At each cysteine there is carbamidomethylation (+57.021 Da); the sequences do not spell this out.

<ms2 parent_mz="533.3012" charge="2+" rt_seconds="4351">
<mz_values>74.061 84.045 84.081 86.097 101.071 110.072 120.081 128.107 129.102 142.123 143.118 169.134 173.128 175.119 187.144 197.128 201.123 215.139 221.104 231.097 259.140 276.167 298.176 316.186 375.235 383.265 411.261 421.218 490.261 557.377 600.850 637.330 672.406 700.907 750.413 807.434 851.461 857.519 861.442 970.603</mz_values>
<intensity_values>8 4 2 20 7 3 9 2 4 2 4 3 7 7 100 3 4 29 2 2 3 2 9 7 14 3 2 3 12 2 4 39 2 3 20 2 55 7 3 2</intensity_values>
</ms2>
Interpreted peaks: 74.061 (a1); 86.097 (imm. L/I); 120.081 (imm. F); 173.128 (internal VT-CO); 175.119 (y1); 187.144 (a2); 197.128 (b2-H2O); 201.123 (internal VT); 215.139 (b2); 259.140 (y2-NH3); 276.167 (y2); 298.176 (b3-H2O); 316.186 (b3); 375.235 (y3); 411.261 (b4-H2O); 490.261 (y4); 637.330 (y5); 750.413 (y6); 851.461 (y7)
Rank 1: TLTLFN[Deamidated]VTR
Probability: 0.99
Mods: deamidation on N6; Molecular formula: C48H80N12O15; Monoisotopic mass: 1064.5866 Da; Bonds covered: 7 of 8; Residues whose order the peaks leave open: T1-L2

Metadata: Origin (species): Homo sapiens. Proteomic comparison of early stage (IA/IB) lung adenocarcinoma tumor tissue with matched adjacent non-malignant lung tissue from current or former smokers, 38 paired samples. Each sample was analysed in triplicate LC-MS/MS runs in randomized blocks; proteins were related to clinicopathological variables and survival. Sample details: material: lung tissue; clinical group: lung adenocarcinoma tumor; method: nanoLC-MS/MS, Q Exactive Plus, data-dependent, label-free. Protease for the digest: trypsin. Fragmentation was done with HCD.